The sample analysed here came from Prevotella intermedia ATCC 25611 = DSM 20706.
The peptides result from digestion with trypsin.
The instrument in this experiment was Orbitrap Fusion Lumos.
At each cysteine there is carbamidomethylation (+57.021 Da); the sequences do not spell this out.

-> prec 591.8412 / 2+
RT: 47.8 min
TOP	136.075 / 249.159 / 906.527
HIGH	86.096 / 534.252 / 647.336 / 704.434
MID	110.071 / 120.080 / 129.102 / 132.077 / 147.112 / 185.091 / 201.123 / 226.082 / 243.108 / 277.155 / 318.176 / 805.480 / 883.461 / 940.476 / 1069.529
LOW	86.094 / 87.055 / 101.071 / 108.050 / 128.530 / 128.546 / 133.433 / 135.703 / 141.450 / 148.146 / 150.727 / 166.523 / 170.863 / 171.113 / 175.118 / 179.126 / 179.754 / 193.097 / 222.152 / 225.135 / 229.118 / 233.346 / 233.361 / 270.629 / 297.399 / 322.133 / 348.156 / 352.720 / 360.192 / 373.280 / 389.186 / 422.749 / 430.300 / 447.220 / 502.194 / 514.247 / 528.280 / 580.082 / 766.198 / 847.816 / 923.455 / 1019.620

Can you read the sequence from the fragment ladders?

Precursor record: m/z 591.8412 | charge 2+ | neutral mass 1181.668 Da.

The y series goes from the C-terminus, and its starting value is water plus a proton (19.018):
y1 147.112: +128.094 = K
y3 373.280: +226.168 = maybe L/I + L/I
y(n) 704.434: +331.154 = residues not identified by this step
y(n) 805.480: +101.046 = T
y(n) 906.527: +101.047 = T
y(n) 1019.620: +113.093 = L/I
The last y ion falls 163.06 short of MH+, which corresponds to Y

So far the sequence reads YLTT<gap 331.154><gap 226.168>K, with masses in place of the unread parts. I and L are not distinguished.

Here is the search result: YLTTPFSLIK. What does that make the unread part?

Gap 331.154 -> PFS (331.153)
Gap 226.168 -> LI (226.168)
Peptide mass: 1181.670 Da (calculated).

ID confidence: near certain
Assignments: a2 at 249.16 | imm. Y at 136.08 | y8 at 906.53 | y6 at 704.43 | imm. L/I at 86.10 | b2 at 277.16 | y7 at 805.48 | imm. F at 120.08 | y1-H2O at 129.10 | internal SL at 201.12 | y1 at 147.11 | b3-H2O at 360.19 | y9 at 1019.62 | y6++ at 352.72 | internal TTPF at 447.22 | y3 at 373.28